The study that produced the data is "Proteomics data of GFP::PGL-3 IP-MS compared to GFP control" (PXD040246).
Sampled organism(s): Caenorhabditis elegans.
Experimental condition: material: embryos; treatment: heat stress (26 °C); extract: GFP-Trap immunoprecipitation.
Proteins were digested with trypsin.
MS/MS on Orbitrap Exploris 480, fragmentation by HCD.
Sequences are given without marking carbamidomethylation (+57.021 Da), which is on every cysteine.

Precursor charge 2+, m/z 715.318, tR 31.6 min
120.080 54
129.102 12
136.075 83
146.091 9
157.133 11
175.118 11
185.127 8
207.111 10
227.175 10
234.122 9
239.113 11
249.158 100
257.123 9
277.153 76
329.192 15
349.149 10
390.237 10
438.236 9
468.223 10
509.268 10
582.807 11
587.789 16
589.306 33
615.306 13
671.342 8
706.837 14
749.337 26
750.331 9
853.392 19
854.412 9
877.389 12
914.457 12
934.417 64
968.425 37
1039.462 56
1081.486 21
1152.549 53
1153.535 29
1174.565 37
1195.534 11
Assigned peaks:
175.12,y1
329.19,y3
589.31,y5
749.34,y6
877.39,y7
934.42,y8
1081.49,y9
1195.53,y10
349.15,b3
207.11,a2
120.08,immonium F
136.08,immonium Y
First choice: FSNFGQCPYGPR (confidence 99%)
Mods: only the fixed ones; Molecular formula: C64H88N18O18S; Calculated monoisotopic mass: 1428.6245 Da; Backbone bonds with an ion: 8 of 11; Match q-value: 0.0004; Protein: C3H1-type domain-containing protein (mex-1, A0A8S4QD38); Location: 190-201; Residues whose order the peaks leave open: F1-S2, P8-Y9, G10-P11